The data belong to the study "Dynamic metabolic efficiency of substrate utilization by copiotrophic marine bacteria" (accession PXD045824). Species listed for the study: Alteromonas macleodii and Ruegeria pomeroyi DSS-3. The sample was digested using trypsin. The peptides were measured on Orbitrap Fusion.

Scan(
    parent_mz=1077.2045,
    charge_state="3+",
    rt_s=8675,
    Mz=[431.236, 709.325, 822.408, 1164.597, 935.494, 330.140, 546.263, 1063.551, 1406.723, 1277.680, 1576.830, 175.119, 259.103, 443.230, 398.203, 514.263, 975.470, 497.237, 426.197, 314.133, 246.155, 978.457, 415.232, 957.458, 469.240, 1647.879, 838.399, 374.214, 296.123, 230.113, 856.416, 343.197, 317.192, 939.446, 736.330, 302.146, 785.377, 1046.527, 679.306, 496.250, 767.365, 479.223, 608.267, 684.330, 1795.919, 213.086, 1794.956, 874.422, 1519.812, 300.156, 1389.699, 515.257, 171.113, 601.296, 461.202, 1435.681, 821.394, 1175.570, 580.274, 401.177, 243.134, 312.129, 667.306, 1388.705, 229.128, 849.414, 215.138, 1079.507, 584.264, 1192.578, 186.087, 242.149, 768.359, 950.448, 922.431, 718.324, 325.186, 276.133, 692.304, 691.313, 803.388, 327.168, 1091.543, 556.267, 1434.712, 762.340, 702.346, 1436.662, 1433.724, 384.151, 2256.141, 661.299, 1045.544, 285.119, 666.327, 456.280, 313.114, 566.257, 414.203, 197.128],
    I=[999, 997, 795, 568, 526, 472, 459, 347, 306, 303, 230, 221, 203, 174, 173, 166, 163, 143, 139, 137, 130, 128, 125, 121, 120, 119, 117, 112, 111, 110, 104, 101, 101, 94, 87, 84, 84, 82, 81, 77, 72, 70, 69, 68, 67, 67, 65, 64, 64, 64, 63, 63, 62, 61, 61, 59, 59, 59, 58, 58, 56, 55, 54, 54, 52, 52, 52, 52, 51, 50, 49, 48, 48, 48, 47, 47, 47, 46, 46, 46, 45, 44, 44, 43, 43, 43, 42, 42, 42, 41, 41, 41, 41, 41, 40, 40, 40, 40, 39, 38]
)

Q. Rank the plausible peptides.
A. SGNAIASTTATPDTFFAGLELTQLLYDGGAAR
Match confidence: confident, 99%
Runners-up: none found

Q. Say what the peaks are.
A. y(1) at 175.12, y(2) at 246.16, y(3) at 317.19, y(4) at 374.21, y(5) at 431.24, y(6) at 546.26, y(7) at 709.33, y(8) at 822.41, y(9) at 935.49, y(10) at 1063.55, y(11) at 1164.60, y(12) at 1277.68, y(13) at 1406.72, y(14) at 1519.81, y(15) at 1576.83, y(16) at 1647.88, b(3) at 259.10, b(4) at 330.14, b(6) at 514.26, b(7) at 601.30, b(8) at 702.35, b(9) at 803.39, b(10) at 874.42, b(11) at 975.47, b(15) at 1435.68, y(2)-NH3 at 229.13, y(7)-H2O at 691.31, y(7)-NH3 at 692.30, y(10)-H2O at 1045.54, y(10)-NH3 at 1046.53, y(13)-H2O at 1388.71, y(13)-NH3 at 1389.70, b(4)-H2O at 312.13, b(4)-NH3 at 313.11, b(5)-NH3 at 426.20, b(6)-H2O at 496.25, b(6)-NH3 at 497.24, b(7)-NH3 at 584.26, b(8)-H2O at 684.33, b(9)-H2O at 785.38, b(10)-H2O at 856.42, b(11)-H2O at 957.46, a(4) at 302.15, int. GL at 171.11, int. NA at 186.09, int. LT-H2O at 197.13, int. PD at 213.09, int. LT at 215.14, int. TQ at 230.11, int. QL at 242.15, int. LE at 243.13, int. FAG at 276.13, int. TPD-H2O at 296.12, int. GLE at 300.16, int. TPD at 314.13, int. LTQ-H2O at 325.19, int. LTQ at 343.20, int. LTQL at 456.28, int. PDTF at 461.20, int. PDTFF at 608.27, int. PDTFFA at 679.31

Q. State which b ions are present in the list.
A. b3, b4, b6, b7, b8, b9, b10, b11 and b15.

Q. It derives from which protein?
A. Type I secretion outer membrane protein, TolC family (SPO1240, Q5LU19, Ruegeria pomeroyi), residues 86 to 117.